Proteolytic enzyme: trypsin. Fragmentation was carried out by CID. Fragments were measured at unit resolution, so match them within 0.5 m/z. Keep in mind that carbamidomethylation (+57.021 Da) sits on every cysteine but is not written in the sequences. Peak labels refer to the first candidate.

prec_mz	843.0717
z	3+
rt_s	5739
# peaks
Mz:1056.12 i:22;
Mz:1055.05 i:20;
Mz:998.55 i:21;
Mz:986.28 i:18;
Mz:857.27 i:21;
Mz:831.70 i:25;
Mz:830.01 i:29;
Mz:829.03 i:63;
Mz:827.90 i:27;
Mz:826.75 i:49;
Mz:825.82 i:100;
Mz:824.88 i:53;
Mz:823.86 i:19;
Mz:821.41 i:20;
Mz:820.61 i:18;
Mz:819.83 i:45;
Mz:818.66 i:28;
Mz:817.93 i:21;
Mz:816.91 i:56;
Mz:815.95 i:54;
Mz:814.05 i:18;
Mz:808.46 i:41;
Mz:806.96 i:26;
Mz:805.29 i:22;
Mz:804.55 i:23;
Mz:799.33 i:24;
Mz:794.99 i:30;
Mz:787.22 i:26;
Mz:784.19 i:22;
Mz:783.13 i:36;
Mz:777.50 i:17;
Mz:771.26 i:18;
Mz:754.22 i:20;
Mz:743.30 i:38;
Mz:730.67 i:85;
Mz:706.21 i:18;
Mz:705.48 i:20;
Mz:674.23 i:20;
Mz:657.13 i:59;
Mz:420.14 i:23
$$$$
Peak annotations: y4 at 420.14, b12^2 at 706.21, y7 at 743.30, y13^2 at 754.22, b13^2 at 771.26, y14^2 at 819.83, y8 at 857.27, y9 at 986.28
Peptide: SVSQLM(ox)NLMDQFMENPLLSASR [very low]; alternatively SVSQLMNLM(ox)DQFMENPLLSASR [very low]; alternatively SVSQLMNLMDQFM(ox)ENPLLSASR [very low]
Localization is not certain.
Neutral mass: 2526.193 Da